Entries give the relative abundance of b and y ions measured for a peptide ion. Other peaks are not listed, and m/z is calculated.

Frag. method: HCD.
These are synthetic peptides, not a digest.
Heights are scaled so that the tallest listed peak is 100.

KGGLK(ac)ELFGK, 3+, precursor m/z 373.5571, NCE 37
147.113 45 y1
186.124 30 b2
204.134 100 y2
243.145 10 b3
351.203 64 y3
356.229 35 b4
464.287 17 y4
526.335 13 b5
593.329 9 y5
655.377 7 b6

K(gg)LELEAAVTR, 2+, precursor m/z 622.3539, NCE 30
175.119 4 y1
276.167 7 y2
356.229 18 b2
375.235 6 y3
446.272 8 y4
485.272 17 b3
517.309 18 y5
598.356 6 b4
646.352 27 y6
727.398 4 b5
759.436 37 y7
798.436 3 b6
869.473 3 b7
888.479 100 y8
968.541 3 b8
1001.563 27 y9
1069.589 1 b9

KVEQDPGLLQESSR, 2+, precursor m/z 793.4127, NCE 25
175.119 2 y1
228.171 5 b2
349.183 5 y3
357.213 6 b3
478.226 4 y4
485.272 3 b4
493.767 3 y9^2
600.299 58 b5
606.284 6 y5
679.831 2 y12^2
719.368 8 y6
729.365 4 y13^2
832.452 2 y7
867.457 4 b8
889.474 4 y8
980.541 3 b9
986.527 100 y9
1101.553 13 y10
1108.600 2 b10
1229.612 10 y11
1237.642 2 b11
1358.655 18 y12
1457.723 7 y13

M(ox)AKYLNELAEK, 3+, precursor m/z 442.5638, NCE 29
147.113 45 y1
174.100 3 y3^2
219.080 3 b2
276.155 26 y2
312.165 2 b5^2
347.193 100 y3
460.277 59 y4
510.238 23 b4
554.306 4 y9^2
589.319 38 y5
589.824 3 y10^2
623.322 13 b5
703.362 22 y6
737.365 10 b6
816.446 7 y7
866.408 6 b7
979.509 8 y8

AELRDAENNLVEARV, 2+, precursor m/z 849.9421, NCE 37
201.087 40 b2
274.187 7 y2
314.171 3 b3
345.224 75 y3
450.215 4 b8^2
470.272 15 b4
474.267 22 y4
507.236 26 b9^2
563.778 8 b10^2
573.336 12 y5
585.299 27 b5
656.336 3 b6
686.420 10 y6
693.360 4 y12^2
749.902 100 y13^2
785.379 21 b7
791.403 15 b14^2
814.424 3 y14^2
899.422 15 b8
914.505 26 y8
1013.465 43 b9
1043.548 14 y9
1114.585 29 y10
1126.549 27 b10
1225.617 12 b11
1229.612 29 y11
1354.660 30 b12

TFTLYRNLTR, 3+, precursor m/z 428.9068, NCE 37
175.119 57 y1
249.123 14 b2
276.167 9 y2
330.201 5 y5^2
389.251 7 y3
411.733 23 y6^2
468.275 30 y7^2
503.294 27 y4
518.799 100 y8^2
592.333 21 y9^2

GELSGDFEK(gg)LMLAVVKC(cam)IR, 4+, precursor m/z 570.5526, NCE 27
187.071 47 b2
300.155 8 b3
338.202 2 y5^2
387.187 3 b4
387.736 4 y6^2
423.255 5 y7^2
448.234 3 y3
479.797 7 y8^2
482.288 4 y11^3
545.317 17 y9^2
574.325 17 y13^3
576.329 6 y4
601.859 19 y10^2
612.667 6 y14^3
631.674 29 y15^3
660.685 100 y16^3
664.669 3 b17^3
675.397 10 y5
698.380 85 y17^3
722.928 8 y11^2
774.465 7 y6
787.449 10 y12^2
845.503 6 y7
860.984 8 y13^2
918.497 6 y14^2
947.008 13 y15^2
958.587 3 y8
990.524 10 y16^2

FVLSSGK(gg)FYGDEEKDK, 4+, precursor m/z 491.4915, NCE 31
147.113 9 y1
247.144 56 b2
262.140 10 y2
324.664 3 y5^2
360.228 42 b3
382.177 4 y6^2
390.235 10 y3
410.688 12 y7^2
458.217 3 y10^3
492.219 26 y8^2
506.235 4 y12^3
519.277 11 y4
535.246 13 y13^3
565.754 22 y9^2
567.942 2 b14^3
572.941 8 y14^3
648.320 14 y5
658.320 6 b11^2
686.823 15 y10^2
715.333 29 y11^2
758.849 53 y12^2
763.347 11 y6
802.365 100 y13^2
820.368 55 y7
858.907 6 y14^2
983.432 22 y8
1130.500 19 y9

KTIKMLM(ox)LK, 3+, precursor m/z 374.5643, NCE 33
147.113 92 y1
230.150 12 b2
260.197 67 y2
343.234 75 b3
358.230 21 b6^2
390.230 29 y6^2
407.232 58 y3
446.772 12 y7^2
471.329 8 b4
497.295 12 y8^2
520.316 71 y4
651.357 96 y5
715.453 100 b6
779.452 71 y6
892.536 8 y7

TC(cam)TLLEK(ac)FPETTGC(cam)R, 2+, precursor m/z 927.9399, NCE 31
175.119 4 y1
262.086 22 b2
335.150 2 y2
363.133 23 b3
392.171 8 y3
476.217 11 b4
493.219 7 y4
589.301 5 b5
594.266 15 y5
718.344 3 b6
723.309 4 y6
820.362 100 y7
888.450 3 b7
967.430 58 y8
1137.536 38 y9
1266.578 44 y10
1379.662 27 y11
1492.746 7 y12
1593.794 6 y13